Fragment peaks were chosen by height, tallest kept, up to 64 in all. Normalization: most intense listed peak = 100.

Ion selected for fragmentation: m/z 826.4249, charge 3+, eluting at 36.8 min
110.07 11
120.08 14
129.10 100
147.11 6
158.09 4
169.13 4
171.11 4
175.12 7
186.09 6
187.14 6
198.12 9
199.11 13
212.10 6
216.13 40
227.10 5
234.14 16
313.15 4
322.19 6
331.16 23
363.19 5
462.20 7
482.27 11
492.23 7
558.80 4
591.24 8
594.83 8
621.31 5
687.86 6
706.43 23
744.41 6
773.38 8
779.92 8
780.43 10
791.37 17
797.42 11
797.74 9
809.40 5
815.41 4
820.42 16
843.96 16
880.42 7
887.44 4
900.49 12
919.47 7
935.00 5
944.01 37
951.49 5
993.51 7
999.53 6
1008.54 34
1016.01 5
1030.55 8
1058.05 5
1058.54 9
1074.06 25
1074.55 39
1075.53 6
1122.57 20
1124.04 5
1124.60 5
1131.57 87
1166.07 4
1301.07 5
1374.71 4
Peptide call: SKDMESIQAIADRIKGLEEESK [99%]
PTMs: none
Formula: C103H177N29O39S
Calculated monoisotopic mass: 2476.2479 Da
Share of listed intensity explained: 70%
Bonds covered: 16 of 21
Taxon: Akkermansia muciniphila
Neutral mass: 2476.253 Da
Order taken from the database: S1-K2, A11-D12, R13-I14, G16-E18
What each peak is: y1-H2O at 129.10, y1 at 147.11, int(GL) at 171.11, b2-H2O at 198.12, b2-NH3 at 199.11, b2 at 216.13, y2 at 234.14, b3-H2O at 313.15, b3 at 331.16, y3 at 363.19, b4 at 462.20, y4 at 492.23, b5 at 591.24, y10++ at 594.83, y12++ at 687.86, y13++ at 744.41, y7-H2O at 773.38, y14++ at 779.92, b7 at 791.37, precursor-H2O+++ at 820.42, b15++ at 843.96, y16++ at 900.49, y8 at 919.47, y17-H2O++ at 935.00, y17++ at 944.01, b18++ at 993.51, y18-H2O++ at 999.53, y18++ at 1008.54, b19++ at 1058.05, y19++ at 1074.06, b20++ at 1122.57, y20++ at 1131.57, b21++ at 1166.07, y12 at 1374.71

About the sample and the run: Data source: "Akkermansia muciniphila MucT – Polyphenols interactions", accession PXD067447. The analysed material came from Akkermansia muciniphila ATCC BAA-835. The digesting enzyme was trypsin. MS/MS on Orbitrap Exploris 480, fragmentation by HCD.